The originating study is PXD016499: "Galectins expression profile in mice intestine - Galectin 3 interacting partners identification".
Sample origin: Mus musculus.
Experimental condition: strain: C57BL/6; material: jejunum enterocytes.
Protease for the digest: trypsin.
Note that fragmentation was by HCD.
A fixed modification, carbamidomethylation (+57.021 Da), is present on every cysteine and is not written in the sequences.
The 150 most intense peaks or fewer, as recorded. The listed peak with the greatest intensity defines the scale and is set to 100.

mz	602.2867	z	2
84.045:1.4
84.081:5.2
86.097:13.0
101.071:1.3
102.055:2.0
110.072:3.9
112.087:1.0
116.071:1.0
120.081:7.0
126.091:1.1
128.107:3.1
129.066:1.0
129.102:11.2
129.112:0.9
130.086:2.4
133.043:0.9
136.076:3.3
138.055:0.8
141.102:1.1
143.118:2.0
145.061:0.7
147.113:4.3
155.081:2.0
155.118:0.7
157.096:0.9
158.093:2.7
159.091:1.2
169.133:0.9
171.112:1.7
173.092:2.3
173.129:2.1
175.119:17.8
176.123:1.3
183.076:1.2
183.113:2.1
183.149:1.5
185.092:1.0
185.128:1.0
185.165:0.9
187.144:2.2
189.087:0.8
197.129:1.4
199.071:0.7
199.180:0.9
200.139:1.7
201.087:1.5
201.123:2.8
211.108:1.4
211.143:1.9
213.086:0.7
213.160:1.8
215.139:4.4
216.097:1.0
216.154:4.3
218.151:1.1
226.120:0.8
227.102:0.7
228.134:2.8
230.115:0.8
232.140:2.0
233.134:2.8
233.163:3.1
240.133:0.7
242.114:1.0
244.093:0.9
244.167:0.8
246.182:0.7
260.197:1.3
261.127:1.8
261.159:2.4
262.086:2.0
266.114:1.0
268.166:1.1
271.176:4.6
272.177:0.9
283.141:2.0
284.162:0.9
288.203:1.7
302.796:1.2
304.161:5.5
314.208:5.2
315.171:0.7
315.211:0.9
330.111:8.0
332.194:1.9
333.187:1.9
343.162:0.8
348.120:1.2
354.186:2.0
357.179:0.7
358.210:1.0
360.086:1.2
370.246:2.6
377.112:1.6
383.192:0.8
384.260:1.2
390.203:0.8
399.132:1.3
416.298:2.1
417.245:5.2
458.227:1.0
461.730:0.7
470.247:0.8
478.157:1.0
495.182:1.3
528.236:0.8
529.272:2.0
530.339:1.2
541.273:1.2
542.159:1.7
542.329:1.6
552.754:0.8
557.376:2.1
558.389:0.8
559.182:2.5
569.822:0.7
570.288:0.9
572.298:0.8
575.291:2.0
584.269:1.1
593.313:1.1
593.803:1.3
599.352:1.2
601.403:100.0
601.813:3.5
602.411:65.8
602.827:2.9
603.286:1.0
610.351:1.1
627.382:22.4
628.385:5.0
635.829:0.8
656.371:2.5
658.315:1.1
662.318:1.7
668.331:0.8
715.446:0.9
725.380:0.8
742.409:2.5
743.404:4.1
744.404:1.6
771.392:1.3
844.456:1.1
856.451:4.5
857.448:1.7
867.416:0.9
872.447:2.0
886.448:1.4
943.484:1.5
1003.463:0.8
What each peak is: 175.119 (y1 +R); 304.161 (y2 +E); 417.245 (y3 +L); 627.382 (y5 +PL); 742.409 (y6 +D); 856.451 (y7 +N); 201.087 (b2 +EA); 348.120 (b3 +M[+15.9949]); 158.093 (y1-17); 610.351 (y5-17); 725.380 (y6-17); 183.076 (b2-18); 330.111 (b3-18); 559.182 (b5-18); 102.055 (a1); 173.092 (a2); 570.288 (prec-64^2+); 377.112 (int M[+15.9949]ND); 84.045 (imm(E-18)); 86.097 (imm(L/I)); 112.087 (imm(R-17)); 129.112 (imm(R)); 176.123 (y1 isotope); 628.385 (y5 isotope); 857.448 (y7 isotope)
Match: EAM[+15.9949]NDPLLER
Reliability: almost certain, 99%
Formula: C49H82N14O19S
Mass error: -1.1 ppm
Cleavages seen: 7 of 9
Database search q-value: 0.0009
Order not fixed by the main ion series: E1-A2, P6-L7